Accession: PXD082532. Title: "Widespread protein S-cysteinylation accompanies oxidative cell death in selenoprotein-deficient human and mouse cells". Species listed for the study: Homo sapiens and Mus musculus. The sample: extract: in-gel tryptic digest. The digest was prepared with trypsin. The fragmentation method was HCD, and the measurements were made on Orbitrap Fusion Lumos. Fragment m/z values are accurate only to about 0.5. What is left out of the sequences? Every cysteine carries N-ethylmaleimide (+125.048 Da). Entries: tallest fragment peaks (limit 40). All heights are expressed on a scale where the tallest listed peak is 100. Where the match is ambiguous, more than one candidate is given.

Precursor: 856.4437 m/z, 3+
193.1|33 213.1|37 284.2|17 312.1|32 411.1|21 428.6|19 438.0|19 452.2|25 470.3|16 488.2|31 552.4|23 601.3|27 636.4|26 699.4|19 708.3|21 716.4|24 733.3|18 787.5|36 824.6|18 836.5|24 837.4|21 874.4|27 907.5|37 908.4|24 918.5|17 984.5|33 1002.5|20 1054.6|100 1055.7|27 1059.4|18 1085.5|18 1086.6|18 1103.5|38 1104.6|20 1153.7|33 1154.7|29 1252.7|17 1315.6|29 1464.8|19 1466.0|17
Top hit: no peptide assigned
Neutral mass: 2566.309 Da